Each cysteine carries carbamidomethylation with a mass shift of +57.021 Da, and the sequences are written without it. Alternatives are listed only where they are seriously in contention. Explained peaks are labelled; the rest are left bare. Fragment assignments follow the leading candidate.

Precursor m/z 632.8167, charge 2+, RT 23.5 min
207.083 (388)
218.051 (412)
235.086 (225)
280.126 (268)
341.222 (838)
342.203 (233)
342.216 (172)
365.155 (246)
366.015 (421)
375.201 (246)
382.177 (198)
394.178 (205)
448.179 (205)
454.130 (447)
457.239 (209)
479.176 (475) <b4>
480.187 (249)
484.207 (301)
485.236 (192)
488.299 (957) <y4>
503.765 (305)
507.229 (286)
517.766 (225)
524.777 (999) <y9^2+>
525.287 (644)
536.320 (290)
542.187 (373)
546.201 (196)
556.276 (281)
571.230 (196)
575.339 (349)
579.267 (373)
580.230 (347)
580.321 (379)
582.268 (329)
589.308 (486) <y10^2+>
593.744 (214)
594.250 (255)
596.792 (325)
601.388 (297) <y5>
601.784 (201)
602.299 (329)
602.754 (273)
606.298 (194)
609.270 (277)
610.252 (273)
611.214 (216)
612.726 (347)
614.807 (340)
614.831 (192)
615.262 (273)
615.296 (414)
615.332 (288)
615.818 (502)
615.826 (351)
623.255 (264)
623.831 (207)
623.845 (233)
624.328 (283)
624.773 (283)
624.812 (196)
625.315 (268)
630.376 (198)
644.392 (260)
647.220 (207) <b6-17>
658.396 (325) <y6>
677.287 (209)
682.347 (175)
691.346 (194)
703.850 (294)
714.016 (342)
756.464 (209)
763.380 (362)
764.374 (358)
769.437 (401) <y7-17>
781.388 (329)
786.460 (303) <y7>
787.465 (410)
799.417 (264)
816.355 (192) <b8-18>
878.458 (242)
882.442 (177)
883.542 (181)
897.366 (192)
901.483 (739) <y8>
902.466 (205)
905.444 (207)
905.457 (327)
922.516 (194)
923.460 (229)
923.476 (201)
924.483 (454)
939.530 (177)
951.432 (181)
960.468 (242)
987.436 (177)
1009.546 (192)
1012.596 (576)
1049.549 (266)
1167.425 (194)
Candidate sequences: {"SEFDQGLGQRK": 0.99}
Monoisotopic mass: 1263.6208 Da | Error: -1.5 ppm | Matched intensity: 18% | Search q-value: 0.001

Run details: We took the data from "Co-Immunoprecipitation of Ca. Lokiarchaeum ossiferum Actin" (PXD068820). Sample organism: Candidatus Lokiarchaeum ossiferum. Conditions of this sample: material: formaldehyde-crosslinked cell lysate; treatment: anti-Lokiactin antibody pull-down; extract: immunoprecipitation, on-bead digest. Enzymatic digestion was performed using trypsin. The instrument used was timsTOF HT.